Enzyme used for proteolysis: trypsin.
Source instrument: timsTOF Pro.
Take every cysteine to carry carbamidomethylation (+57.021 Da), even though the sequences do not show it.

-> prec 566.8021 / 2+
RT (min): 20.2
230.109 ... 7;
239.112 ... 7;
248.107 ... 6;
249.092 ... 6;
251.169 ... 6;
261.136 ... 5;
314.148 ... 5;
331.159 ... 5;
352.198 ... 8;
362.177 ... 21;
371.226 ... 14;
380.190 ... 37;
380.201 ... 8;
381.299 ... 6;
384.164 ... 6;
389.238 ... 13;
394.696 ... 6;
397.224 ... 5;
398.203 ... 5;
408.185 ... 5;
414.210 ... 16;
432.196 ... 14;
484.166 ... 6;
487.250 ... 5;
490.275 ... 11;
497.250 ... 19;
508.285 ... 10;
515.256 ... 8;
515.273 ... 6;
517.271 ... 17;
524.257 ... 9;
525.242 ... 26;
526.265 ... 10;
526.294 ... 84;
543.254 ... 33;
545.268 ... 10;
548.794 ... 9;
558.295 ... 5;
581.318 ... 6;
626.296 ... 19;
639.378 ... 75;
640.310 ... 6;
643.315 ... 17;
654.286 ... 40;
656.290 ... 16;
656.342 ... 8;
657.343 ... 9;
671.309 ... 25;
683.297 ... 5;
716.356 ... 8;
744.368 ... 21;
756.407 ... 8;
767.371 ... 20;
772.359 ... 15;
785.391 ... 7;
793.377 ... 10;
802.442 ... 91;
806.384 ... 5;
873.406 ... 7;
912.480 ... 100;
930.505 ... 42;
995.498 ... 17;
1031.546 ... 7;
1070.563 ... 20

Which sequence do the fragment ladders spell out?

Since the precursor at m/z 566.8021 has charge 2+, its neutral mass is 1131.590 Da.

The y ions, taken from the C-terminus, build up from water plus a proton (19.018):
y? 389.238: +370.220 = residues not identified by this step
y? 526.294: +137.056 = H
y? 639.378: +113.084 = L/I
y? 802.442: +163.064 = Y
y? 930.505: +128.063 = Q
y? 1031.546: +101.041 = T
Spacing between the final y ion and MH+: 101.05 = T

The b series is read from the N-terminus and starts from a proton (1.007):
b? 331.159: +330.152 = residues not identified by this step
b? 744.368: +413.209 = residues not identified by this step
b? 873.406: +129.038 = E
Beyond the last b ion, up to the whole peptide (MH+, less water): 241.18 = a mass that would fit K + L/I

What the steps support is TTQYLHE[241.18 Da]; they leave the rest open. Mass does not tell L from I, so L stands for either.

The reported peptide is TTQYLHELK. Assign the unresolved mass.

LK accounts for the 241.18 gap (calc. 241.179).
Whole peptide: calculated 1131.592 Da, measured 1131.590.

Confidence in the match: very high
Peak labels: 331.159 b3, 371.226 y3-H2O, 380.190 internal LHE, 389.238 y3, 414.210 internal YLH, 508.285 y4-H2O, 526.294 y4, 543.254 internal YLHE, 639.378 y5, 744.368 b6, 802.442 y6, 873.406 b7, 912.480 y7-H2O, 930.505 y7, 1031.546 y8